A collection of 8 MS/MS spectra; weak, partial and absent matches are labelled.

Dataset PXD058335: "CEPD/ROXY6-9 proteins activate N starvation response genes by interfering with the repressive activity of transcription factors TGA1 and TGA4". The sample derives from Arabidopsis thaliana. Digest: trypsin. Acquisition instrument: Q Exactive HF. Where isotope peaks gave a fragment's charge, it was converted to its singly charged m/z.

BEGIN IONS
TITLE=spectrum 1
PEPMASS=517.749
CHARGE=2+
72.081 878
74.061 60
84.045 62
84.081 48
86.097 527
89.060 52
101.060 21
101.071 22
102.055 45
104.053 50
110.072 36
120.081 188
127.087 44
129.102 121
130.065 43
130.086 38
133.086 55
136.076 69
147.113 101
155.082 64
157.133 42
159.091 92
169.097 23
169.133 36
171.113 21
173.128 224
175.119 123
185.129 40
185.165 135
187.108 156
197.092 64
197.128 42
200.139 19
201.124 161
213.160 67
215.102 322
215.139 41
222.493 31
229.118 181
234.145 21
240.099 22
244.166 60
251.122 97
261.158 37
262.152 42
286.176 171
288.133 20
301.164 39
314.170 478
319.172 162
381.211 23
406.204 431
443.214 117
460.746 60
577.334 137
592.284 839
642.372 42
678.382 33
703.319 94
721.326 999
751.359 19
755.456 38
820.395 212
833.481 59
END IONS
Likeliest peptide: [+27.9949]-SVVEWSGSR
How sure: high
Share of listed intensity explained: 66%
Neutral mass: 1033.483 Da
Fragment annotation: [(72.081, "imm(V)"), (84.045, "imm(E-H2O)"), (102.055, "imm(E)"), (159.091, "imm(W)"), (175.119, "y1"), (187.108, "a2"), (197.092, "b2-H2O"), (201.124, "internal VE-CO"), (215.102, "b2"), (229.118, "internal VE"), (262.152, "y2"), (286.176, "a3"), (288.133, "y5-NH3 2+"), (301.164, "y3-H2O"), (314.170, "b3"), (319.172, "y3"), (406.204, "y4"), (443.214, "b4"), (592.284, "y5"), (703.319, "y6-H2O"), (721.326, "y6"), (820.395, "y7")]

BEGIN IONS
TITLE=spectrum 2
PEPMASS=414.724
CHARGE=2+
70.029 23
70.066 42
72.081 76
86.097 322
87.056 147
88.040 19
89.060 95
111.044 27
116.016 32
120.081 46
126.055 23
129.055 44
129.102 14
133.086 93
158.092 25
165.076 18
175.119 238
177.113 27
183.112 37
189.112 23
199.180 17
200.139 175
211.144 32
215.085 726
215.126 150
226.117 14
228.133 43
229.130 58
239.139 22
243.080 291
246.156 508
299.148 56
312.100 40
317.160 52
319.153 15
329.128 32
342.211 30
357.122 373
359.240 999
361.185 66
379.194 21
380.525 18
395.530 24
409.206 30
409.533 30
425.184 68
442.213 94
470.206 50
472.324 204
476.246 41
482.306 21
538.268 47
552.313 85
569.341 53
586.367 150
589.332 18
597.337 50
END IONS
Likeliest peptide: C[+39.9949]VNIIAR
How sure: moderate
Neutral mass: 827.433 Da
Fragment annotation: [(72.081, "imm(V)"), (86.097, "imm(L/I)"), (87.056, "imm(N)"), (116.016, "a1"), (158.092, "y1-NH3"), (175.119, "y1"), (200.139, "internal NI-CO"), (215.085, "a2"), (228.133, "internal NI"), (229.130, "y2-NH3"), (243.080, "b2"), (246.156, "y2"), (329.128, "a3"), (342.211, "y3-NH3"), (357.122, "b3"), (359.240, "y3"), (442.213, "a4"), (470.206, "b4"), (472.324, "y4"), (569.341, "y5-NH3"), (586.367, "y5")]

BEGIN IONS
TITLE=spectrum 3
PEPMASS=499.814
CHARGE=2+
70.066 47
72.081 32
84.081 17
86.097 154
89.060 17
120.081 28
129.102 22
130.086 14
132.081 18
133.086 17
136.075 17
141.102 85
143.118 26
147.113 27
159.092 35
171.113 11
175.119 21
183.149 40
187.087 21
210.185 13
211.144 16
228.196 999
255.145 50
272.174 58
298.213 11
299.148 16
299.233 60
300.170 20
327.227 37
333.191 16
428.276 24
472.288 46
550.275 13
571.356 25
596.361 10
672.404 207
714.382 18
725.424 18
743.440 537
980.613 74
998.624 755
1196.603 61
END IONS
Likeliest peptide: R[+14.0157]RSLSLPR
How sure: very low
Competing matches: RR[+14.0157]SLSLPR, very low
The fragments leave the site open.
Neutral mass: 997.613 Da
Fragment annotation for the first candidate: [(70.066, "imm(P)"), (86.097, "imm(L/I)"), (175.119, "y1"), (255.145, "y2-NH3"), (272.174, "y2"), (299.233, "a2"), (327.227, "b2"), (472.288, "y4"), (596.361, "b5-H2O"), (672.404, "y6"), (998.624, "parent")]

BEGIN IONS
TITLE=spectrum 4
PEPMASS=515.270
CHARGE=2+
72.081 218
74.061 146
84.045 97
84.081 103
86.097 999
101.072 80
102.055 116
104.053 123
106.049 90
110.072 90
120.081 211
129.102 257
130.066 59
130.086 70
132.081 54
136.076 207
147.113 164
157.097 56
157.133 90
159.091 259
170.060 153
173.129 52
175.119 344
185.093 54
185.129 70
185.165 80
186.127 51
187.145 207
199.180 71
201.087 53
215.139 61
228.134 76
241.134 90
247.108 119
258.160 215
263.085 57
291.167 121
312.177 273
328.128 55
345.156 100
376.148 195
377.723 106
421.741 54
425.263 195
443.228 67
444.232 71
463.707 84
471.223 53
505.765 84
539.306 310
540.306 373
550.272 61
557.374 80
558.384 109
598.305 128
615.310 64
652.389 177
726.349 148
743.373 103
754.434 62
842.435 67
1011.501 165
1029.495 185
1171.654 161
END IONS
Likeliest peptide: WVQYGFTK selected as M+1
How sure: moderate
Neutral mass: 1028.525 Da (M+1 peak)
Fragment annotation: [(72.081, "imm(V)"), (74.061, "imm(T)"), (84.045, "imm(Q-NH3)"), (84.081, "imm(K-NH3)"), (101.072, "imm(Q)"), (120.081, "imm(F)"), (129.102, "y1-H2O"), (130.086, "y1-NH3"), (136.076, "imm(Y)"), (147.113, "y1"), (159.091, "imm(W)"), (258.160, "a2"), (505.765, "parent-H2O 2+"), (615.310, "y5"), (726.349, "y6-NH3"), (743.373, "y6"), (842.435, "y7")]

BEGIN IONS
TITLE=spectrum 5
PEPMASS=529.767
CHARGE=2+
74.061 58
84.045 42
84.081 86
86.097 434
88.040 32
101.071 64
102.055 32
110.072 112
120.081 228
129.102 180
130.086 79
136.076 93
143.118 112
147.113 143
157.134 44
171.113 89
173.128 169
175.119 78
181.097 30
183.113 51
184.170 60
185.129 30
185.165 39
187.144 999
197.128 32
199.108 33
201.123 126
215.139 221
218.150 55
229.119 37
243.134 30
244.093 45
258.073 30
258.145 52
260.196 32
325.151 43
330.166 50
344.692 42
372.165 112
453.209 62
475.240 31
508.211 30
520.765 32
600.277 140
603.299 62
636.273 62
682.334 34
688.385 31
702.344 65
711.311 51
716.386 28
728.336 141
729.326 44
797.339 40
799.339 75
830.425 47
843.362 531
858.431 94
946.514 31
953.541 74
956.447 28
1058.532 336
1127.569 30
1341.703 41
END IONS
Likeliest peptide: [+27.9949]-GGDLHQYLK
How sure: low
Neutral mass: 1057.519 Da
Fragment annotation: [(84.045, "imm(Q-NH3)"), (84.081, "imm(K-NH3)"), (86.097, "imm(L/I)"), (88.040, "imm(D)"), (101.071, "imm(Q)"), (110.072, "imm(H)"), (129.102, "y1-H2O"), (130.086, "y1-NH3"), (136.076, "imm(Y)"), (147.113, "y1"), (258.073, "b3"), (260.196, "y2"), (344.692, "y5 2+"), (508.211, "b5"), (520.765, "parent-H2O 2+"), (636.273, "b6"), (688.385, "y5"), (799.339, "b7"), (1058.532, "parent")]

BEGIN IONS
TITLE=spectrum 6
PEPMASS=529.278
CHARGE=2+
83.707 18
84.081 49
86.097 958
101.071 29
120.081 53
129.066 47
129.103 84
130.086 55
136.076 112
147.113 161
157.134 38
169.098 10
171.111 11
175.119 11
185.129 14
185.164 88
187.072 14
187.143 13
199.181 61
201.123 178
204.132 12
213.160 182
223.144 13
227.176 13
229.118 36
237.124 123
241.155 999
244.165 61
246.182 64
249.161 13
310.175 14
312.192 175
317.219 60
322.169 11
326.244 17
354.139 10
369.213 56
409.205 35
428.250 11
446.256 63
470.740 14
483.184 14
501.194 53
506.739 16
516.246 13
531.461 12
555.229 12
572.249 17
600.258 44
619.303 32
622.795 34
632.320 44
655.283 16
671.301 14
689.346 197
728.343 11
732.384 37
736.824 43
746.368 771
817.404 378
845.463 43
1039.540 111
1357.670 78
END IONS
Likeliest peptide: [+27.9949]-VLAGGGEEAVK
How sure: high
Share of listed intensity explained: 75%
Neutral mass: 1056.541 Da
Fragment annotation: [(84.081, "imm(K-NH3)"), (86.097, "imm(L/I)"), (101.071, "internal AG-CO"), (129.066, "internal AG"), (129.103, "y1-H2O"), (130.086, "y1-NH3"), (147.113, "y1"), (157.134, "internal LA-CO"), (171.111, "internal AV"), (185.129, "internal LA"), (187.072, "internal GE"), (213.160, "a2"), (223.144, "b2-H2O"), (241.155, "b2"), (246.182, "y2"), (312.192, "b3"), (317.219, "y3"), (369.213, "b4"), (409.205, "y9 2+"), (428.250, "y4-H2O"), (446.256, "y4"), (632.320, "y6"), (689.346, "y7"), (746.368, "y8"), (817.404, "y9")]

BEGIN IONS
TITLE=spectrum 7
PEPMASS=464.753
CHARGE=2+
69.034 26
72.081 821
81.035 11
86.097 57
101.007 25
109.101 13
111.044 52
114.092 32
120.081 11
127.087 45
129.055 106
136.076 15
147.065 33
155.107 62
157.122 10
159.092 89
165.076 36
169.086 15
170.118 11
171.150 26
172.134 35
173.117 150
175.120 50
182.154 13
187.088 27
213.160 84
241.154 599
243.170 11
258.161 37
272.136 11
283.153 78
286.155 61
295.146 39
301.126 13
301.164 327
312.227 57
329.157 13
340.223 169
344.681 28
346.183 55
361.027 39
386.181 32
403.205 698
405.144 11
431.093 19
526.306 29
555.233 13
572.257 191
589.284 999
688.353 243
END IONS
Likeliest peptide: [+27.9949]-LVVWGGNR
How sure: high
Share of listed intensity explained: 78%
Neutral mass: 927.491 Da
Fragment annotation: [(72.081, "imm(V)"), (86.097, "imm(L/I)"), (114.092, "a1"), (159.092, "imm(W)"), (175.120, "y1"), (213.160, "a2"), (241.154, "b2"), (258.161, "internal VW-CO"), (272.136, "y2-NH3"), (286.155, "internal VW"), (295.146, "y5 2+"), (312.227, "a3"), (329.157, "y3-NH3"), (340.223, "b3"), (344.681, "y6 2+"), (346.183, "y3"), (386.181, "y4-NH3"), (403.205, "y4"), (526.306, "b4"), (572.257, "y5-NH3"), (589.284, "y5"), (688.353, "y6")]

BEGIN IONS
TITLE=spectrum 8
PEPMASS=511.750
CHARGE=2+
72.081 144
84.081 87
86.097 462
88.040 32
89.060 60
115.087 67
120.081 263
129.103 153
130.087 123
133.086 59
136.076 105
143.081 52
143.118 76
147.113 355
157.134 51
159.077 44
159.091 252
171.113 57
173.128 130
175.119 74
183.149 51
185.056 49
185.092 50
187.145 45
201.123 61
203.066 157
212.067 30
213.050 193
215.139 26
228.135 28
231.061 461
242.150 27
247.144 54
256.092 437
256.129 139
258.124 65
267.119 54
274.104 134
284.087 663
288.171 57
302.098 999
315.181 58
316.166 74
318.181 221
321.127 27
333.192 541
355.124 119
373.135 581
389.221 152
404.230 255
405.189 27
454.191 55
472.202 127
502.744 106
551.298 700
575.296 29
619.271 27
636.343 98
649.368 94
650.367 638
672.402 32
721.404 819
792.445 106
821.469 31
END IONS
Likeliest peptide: [+27.9949]-DSAAVFAWK
How sure: moderate
Competing matches: DS[+27.9949]AAVFAWK, very low
The fragments leave the site open.
Neutral mass: 1021.485 Da
Fragment annotation for the first candidate: [(72.081, "imm(V)"), (84.081, "imm(K-NH3)"), (88.040, "imm(D)"), (115.087, "internal AA-CO"), (120.081, "imm(F)"), (129.103, "y1-H2O"), (130.087, "y1-NH3"), (143.081, "internal AA"), (143.118, "internal AV-CO"), (147.113, "y1"), (159.077, "internal SA"), (159.091, "imm(W)"), (171.113, "internal AV"), (203.066, "a2"), (213.050, "b2-H2O"), (231.061, "b2"), (242.150, "internal AAV"), (247.144, "internal VF"), (258.124, "internal AW"), (274.104, "a3"), (284.087, "b3-H2O"), (302.098, "b3"), (315.181, "y2-H2O"), (316.166, "y2-NH3"), (318.181, "internal AVF"), (333.192, "y2"), (355.124, "b4-H2O"), (373.135, "b4"), (389.221, "internal AAVF"), (404.230, "y3"), (405.189, "internal FAW"), (454.191, "b5-H2O"), (472.202, "b5"), (502.744, "parent-H2O 2+"), (551.298, "y4"), (619.271, "b6"), (650.367, "y5"), (721.404, "y6"), (792.445, "y7")]